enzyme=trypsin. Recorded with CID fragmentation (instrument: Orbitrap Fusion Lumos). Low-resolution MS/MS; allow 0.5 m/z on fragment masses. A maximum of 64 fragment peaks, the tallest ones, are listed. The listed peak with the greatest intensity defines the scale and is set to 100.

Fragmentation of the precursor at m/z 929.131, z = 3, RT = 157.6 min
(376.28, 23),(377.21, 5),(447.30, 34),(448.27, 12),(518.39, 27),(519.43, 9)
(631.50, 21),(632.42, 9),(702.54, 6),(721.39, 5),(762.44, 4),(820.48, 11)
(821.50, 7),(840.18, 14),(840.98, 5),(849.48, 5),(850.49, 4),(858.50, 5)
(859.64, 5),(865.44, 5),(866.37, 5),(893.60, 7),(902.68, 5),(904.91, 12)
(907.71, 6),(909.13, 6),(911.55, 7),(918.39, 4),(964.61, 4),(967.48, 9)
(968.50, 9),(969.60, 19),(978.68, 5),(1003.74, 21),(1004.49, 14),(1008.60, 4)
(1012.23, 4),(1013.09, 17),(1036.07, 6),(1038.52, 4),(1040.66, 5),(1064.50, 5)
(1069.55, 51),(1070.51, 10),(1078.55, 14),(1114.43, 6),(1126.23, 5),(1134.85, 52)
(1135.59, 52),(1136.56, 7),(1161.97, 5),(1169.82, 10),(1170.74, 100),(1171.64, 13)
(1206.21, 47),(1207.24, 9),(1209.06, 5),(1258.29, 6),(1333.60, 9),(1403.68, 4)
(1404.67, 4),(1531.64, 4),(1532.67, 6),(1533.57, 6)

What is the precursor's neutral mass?
Take the m/z, subtract 1.00728, multiply what remains by 3, and you get 2784.371 Da.

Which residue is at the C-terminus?
That is lysine (K).

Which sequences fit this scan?
1. [TMT6plex]-DFTQVFDSYAQFEESMIAAK[TMT6plex] (99%)

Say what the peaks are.
376.28 -> y1+, 377.21 -> y1+ iso1, 447.30 -> y2+, 448.27 -> y2+ iso1, 518.39 -> y3+, 519.43 -> y3+ iso1, 631.50 -> y4+, 632.42 -> y4+ iso1, 702.54 -> b10++, 721.39 -> b4+, 762.44 -> y5+, 820.48 -> b5+, 821.50 -> b5+ iso1, 840.18 -> b12++, 849.48 -> y6+, 904.91 -> b13++, 967.48 -> b6+, 978.68 -> y7+, 1003.74 -> b15-H2O++, 1064.50 -> b7-H2O+, 1134.85 -> b17++, 1403.68 -> b10+, 1404.67 -> b10+ iso1, 1531.64 -> b11+